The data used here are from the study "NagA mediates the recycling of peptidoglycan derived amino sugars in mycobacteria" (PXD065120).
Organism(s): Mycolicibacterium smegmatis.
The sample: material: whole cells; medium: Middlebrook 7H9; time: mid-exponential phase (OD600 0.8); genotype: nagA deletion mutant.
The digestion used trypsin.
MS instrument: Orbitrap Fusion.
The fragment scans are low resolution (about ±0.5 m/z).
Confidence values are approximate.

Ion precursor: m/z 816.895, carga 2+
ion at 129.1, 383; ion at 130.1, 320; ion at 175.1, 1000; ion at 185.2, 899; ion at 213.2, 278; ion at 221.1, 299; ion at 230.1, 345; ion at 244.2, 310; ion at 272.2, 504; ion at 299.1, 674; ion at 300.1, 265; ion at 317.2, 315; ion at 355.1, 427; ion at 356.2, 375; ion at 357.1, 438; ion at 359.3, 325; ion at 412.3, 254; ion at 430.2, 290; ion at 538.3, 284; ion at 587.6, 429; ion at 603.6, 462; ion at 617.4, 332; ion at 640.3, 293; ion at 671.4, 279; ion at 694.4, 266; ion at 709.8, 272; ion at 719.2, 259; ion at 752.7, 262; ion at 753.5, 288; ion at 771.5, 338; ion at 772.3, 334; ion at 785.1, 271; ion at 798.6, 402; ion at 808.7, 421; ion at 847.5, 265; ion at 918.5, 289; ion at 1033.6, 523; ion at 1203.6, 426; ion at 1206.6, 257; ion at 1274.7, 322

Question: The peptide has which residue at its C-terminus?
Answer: It is arginine (R).

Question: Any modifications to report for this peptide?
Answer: No, none.

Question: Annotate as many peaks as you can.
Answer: [(175.1, "y(1)"), (213.2, "b(2)-NH3"), (230.1, "b(2)"), (272.2, "y(2)-H2O"), (299.1, "b(3)-H2O"), (317.2, "b(3)"), (412.3, "b(4)-H2O"), (430.2, "b(4)"), (847.5, "y(8)"), (918.5, "y(9)"), (1033.6, "y(10)"), (1203.6, "y(12)")]

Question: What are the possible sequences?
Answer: NDSIAVDAQTGAVTDR
Conf.: 0.99
Alternatives: none close

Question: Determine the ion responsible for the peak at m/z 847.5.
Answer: m/z 847.5 is assigned as y(8), that is, the last 8 residues (QTGAVTDR), charge 1+.

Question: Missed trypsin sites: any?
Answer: No, none.

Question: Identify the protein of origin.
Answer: Integral membrane protein (MSMEG_6570, A0R6J4), residues 321 to 336 (not unique: other genes encoding it, 1).